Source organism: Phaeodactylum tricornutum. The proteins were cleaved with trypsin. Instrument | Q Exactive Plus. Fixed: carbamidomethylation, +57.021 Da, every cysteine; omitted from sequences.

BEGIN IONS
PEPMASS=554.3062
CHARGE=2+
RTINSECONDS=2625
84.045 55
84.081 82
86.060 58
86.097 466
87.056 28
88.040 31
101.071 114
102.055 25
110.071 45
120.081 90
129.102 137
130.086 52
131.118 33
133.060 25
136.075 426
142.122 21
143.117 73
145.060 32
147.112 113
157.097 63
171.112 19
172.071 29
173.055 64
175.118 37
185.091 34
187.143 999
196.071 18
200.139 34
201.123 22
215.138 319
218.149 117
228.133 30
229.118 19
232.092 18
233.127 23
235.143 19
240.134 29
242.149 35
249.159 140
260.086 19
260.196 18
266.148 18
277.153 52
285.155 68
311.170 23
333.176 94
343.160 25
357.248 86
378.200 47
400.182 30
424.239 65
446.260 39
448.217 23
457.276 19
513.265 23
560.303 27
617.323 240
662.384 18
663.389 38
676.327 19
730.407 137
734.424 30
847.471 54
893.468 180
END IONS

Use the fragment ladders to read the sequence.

The precursor ion at m/z 554.3062 carries charge 2+, so its neutral mass is 1106.598 Da.

The y ions, taken from the C-terminus, build up from water plus a proton (19.018):
y1 147.112: +128.094 = K
y2 218.149: +71.037 = A
y3 333.176: +115.027 = D
y4 446.260: +113.084 = L/I
y5 560.303: +114.043 = N
y6 617.323: +57.020 = G
y7 730.407: +113.084 = L/I
y8 893.468: +163.061 = Y
Interval from the last y ion to the full peptide (MH+): 214.14 = perhaps L/I + T (order unknown)

b ladder, starting at 1.007 for a proton, read from the N-terminus:
b2 215.138: +214.131 = perhaps L/I + T (order unknown)
b3 378.200: +163.062 = Y

Putting the steps together: [214.131]YLGNLDAK. This is not a full sequence. Mass does not tell L from I, so L stands for either.

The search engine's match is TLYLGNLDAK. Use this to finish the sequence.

Gap 214.131 -> TL (214.132)
Calculated mass 1106.597 Da; observed 1106.598 Da.

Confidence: almost certain, 99%
Marked peaks:
84.081 Imm-K-NH3
86.097 Imm-L/I
87.056 Imm-N
88.040 Imm-D
129.102 y1-H2O+
130.086 y1-NH3+
136.075 Imm-Y
143.117 int. LG-CO
147.112 y1+
171.112 int. LG
172.071 int. GN
187.143 a2+
200.139 y2-H2O+
201.123 y2-NH3+
215.138 b2+
218.149 y2+
228.133 int. NL
229.118 int. LD
249.159 int. LY-CO
277.153 int. LY
285.155 int. LGN
333.176 y3+
343.160 int. NLD
378.200 b3+
400.182 int. GNLD
446.260 y4+
448.217 int. YLGN
560.303 y5+
617.323 y6+
730.407 y7+
893.468 y8+